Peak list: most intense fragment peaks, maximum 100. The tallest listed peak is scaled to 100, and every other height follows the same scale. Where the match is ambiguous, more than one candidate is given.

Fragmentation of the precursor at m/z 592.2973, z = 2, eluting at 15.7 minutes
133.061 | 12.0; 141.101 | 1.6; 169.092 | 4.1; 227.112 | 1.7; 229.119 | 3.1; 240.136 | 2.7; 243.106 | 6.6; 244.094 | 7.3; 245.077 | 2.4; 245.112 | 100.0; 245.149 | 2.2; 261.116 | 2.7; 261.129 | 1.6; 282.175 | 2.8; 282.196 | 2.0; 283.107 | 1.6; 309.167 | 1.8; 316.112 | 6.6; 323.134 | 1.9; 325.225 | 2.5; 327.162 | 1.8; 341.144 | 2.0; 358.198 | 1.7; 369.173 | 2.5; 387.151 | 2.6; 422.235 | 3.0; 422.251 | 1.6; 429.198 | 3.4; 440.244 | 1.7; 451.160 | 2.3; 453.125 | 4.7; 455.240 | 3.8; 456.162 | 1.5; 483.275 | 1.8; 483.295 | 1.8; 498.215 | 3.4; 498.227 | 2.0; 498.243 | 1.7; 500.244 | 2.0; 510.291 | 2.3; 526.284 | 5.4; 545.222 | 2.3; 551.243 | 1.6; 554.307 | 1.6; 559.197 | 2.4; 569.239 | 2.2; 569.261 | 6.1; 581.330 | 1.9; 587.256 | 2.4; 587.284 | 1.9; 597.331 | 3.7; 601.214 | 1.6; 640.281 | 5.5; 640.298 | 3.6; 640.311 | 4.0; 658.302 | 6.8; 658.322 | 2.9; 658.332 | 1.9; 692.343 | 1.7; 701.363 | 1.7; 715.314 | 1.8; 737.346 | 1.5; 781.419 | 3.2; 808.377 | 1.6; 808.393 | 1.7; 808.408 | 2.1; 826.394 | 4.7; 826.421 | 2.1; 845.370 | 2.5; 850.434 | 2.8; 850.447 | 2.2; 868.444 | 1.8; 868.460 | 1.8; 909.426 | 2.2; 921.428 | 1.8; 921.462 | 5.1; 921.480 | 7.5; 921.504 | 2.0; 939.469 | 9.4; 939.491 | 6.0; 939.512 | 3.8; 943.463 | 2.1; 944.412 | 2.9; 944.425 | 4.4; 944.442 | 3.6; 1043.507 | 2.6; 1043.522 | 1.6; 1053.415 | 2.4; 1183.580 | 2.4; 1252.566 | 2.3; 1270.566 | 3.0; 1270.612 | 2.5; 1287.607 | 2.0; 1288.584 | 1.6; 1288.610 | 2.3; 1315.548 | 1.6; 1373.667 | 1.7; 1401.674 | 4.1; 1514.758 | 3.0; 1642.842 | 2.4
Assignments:
245.112  y_2 +PE
358.198  y_3 +I
526.284  y_5 +PA
597.331  y_6 +A
826.421  y_9 +AAS
229.119  b_2 +LD
429.198  b_4 +EA
500.244  b_5 +A
587.256  b_6 +S
658.302  b_7 +A
826.394  b_9 +PA
939.469  b_10 +I
808.408  y_9-H2O
569.261  b_6-H2O
640.298  b_7-H2O
737.346  b_8-H2O
808.377  b_9-H2O
921.462  b_10-H2O
1183.580  p
240.136  int(APA)
245.077  int(DE)
316.112  int(DEA)
387.151  int(DEAA)
Assignment: LDEAASAPAIPE
Confidence in the match: 0.99
Error: +2.7 ppm
Cleavages seen: 8 of 11
Neutral mass: 1182.580 Da

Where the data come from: Sample origin: Homo sapiens. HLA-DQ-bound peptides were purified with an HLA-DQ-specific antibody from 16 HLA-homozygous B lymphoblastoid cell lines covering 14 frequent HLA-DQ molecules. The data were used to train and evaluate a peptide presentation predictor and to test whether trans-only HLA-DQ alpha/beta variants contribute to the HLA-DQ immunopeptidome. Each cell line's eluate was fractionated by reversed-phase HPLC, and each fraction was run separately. Recorded for this sample: run type: fraction series; strain: IHW09090; material: HLA-homozygous B lymphoblastoid cells; medium: RPMI with 15% fetal bovine serum and sodium pyruvate; extract: HLA-DQ-bound peptides (SPVL3 antibody affinity eluate); fraction: RP-HPLC fraction 19. Digestion enzyme: none used. Analysis was carried out on TripleTOF 5600.